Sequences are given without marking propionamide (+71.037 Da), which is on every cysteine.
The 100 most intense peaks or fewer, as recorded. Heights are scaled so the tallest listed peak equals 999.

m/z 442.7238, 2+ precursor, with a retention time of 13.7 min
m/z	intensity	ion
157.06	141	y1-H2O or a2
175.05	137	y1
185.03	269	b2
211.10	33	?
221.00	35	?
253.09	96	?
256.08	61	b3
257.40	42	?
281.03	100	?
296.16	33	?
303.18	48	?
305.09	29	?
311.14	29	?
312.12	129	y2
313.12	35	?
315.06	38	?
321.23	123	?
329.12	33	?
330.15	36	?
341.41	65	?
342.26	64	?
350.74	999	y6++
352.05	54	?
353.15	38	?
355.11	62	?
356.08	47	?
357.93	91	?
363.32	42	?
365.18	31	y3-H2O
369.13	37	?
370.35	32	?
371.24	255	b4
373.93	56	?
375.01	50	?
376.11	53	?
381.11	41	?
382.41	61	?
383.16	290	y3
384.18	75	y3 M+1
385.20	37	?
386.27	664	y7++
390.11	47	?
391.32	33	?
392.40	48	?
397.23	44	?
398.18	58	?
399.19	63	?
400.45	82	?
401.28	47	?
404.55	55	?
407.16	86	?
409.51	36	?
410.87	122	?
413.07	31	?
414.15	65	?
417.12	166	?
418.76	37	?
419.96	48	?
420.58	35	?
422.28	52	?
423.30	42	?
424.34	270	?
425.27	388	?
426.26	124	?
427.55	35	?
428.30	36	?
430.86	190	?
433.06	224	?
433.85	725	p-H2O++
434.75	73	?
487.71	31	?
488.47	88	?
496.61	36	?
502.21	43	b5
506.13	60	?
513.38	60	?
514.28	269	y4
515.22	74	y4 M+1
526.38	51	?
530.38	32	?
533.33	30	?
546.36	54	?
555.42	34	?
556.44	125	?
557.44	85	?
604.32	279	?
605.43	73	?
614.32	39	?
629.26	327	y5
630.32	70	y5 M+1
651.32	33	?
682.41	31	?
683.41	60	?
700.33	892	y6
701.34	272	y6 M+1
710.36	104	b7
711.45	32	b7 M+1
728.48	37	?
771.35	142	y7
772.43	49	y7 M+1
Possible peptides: {"LAADMAHR": "99%"}
Modified residues: none; Precursor mass error: -0.4 ppm; Cleavages seen: 7 of 7; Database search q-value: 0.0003; Neutral mass: 883.433 Da; Residues the ladder does not order: none

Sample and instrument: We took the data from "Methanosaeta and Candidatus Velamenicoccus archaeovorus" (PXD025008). Metaproteomics of a methanogenic limonene-degrading enrichment culture containing Methanosaeta and the Omnitrophica (OP3) epibiont Candidatus Velamenicoccus archaeovorus, to study its predatory metabolism. Two replicate cultures were split by differential centrifugation into three cell fractions (10kS cells, 100S aggregates, 100S cells), each separated by SDS-PAGE into 10 gel slices. Experimental condition: run type: fraction series; organism: Methanosaeta and Candidatus Velamenicoccus archaeovorus (enrichment culture); material: cells; medium: methanogenic medium with limonene as carbon source; fraction: gel slice 02. Proteolytic enzyme: trypsin. Measured on LTQ Orbitrap Velos (CID). Low-resolution MS/MS; allow 0.5 m/z on fragment masses.